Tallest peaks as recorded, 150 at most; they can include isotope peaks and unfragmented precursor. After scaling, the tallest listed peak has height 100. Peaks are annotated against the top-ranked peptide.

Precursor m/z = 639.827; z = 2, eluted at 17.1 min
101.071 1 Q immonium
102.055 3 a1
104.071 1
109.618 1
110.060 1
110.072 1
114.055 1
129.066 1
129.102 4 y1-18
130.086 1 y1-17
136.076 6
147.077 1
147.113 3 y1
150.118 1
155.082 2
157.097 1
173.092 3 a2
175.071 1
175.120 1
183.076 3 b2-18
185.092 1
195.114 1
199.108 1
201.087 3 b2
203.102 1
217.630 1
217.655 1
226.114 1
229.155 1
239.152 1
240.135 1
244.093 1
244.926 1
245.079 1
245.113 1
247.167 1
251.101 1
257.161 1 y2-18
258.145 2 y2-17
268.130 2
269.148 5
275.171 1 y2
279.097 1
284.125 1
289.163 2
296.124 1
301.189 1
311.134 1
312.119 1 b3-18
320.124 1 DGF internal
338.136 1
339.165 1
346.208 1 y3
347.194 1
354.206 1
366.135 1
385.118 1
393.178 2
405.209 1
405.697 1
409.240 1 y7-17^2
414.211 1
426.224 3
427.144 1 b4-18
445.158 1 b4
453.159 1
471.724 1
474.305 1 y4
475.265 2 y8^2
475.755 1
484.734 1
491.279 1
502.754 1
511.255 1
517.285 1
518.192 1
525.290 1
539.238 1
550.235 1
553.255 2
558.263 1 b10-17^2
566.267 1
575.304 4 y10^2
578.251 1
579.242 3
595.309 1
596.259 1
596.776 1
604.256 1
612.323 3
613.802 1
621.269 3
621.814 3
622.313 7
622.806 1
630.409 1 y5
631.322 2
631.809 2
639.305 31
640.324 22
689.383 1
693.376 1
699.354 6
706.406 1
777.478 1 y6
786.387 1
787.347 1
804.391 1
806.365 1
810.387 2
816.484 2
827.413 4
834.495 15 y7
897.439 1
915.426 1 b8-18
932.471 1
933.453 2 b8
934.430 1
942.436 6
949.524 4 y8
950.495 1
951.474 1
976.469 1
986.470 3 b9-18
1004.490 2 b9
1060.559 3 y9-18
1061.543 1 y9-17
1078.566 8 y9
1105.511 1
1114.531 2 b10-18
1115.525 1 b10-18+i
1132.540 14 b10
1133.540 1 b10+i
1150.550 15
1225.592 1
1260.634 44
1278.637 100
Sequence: EAEDGFRKAQK (99%)
Elemental formula: C54H87N17O19; Calculated monoisotopic mass: 1277.6364 Da; Bond coverage: 10 of 10; Measured neutral mass: 1277.639 Da; Residues the ladder does not order: none
Apparently also in the isolation window: SSYDQSSVHNR (2+, m/z 640.29): b2 175.071, y1 175.120, y2 289.163, b3 338.136, y3 426.224, b4 453.159, y4 525.290, y5 612.323, y6 699.354, y7 827.413, y8 942.436, y9 1105.511

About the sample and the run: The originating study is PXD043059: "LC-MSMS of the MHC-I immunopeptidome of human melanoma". Species: Homo sapiens. The sample: extract: MHC class I immunoprecipitated peptides. The peptides were analyzed without enzymatic digestion. The mass spectrometer was orbitrap.